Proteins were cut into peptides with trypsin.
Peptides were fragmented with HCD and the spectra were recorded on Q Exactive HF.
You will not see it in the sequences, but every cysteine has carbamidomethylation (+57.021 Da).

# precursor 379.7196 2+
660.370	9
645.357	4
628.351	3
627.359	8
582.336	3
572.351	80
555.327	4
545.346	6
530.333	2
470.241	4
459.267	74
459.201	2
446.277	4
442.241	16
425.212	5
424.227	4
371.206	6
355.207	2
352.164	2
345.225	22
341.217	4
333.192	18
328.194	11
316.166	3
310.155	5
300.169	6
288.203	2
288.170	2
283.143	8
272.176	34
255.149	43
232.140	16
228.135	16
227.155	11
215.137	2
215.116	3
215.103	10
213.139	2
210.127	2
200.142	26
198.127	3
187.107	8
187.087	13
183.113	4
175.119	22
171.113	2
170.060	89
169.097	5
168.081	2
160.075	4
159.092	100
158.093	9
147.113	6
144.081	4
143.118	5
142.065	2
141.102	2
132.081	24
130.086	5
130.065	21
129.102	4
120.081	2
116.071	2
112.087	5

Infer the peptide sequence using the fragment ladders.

Charge 2+ and m/z 379.7196 put the neutral mass of the precursor at 757.425 Da.

Start at 19.018 (water plus a proton) and follow the y series from the C-terminus:
y1 175.119: +156.101 = R
y3 345.225: +170.106 = possibly A + V, or G + L/I (order not shown)
y? 459.267: +114.042 = possibly N, or G + G
y? 572.351: +113.084 = L/I
Between the last y ion and the whole peptide (MH+): 186.08 = W

Reading, N- to C-terminus: WL[114.042][170.106]R (unresolved stretches are given as masses). Any L could be I.

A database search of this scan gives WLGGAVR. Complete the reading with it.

114.042 = GG (calculated 114.043)
170.106 = AV (calculated 170.106)
The peptide's calculated mass is 757.424 Da.

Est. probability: 90%
Explained peaks:
Imm-W 159.092
y6 572.351
y5 459.267
a2 272.176
y1 175.119
y3 345.225
internal LGG 228.135
y5-NH3 442.241
y1-NH3 158.093
b2 300.169
p-NH3++ 371.206
Imm-R-NH3 112.087
internal LG-CO 143.118
y6-NH3 555.327
internal LG 171.113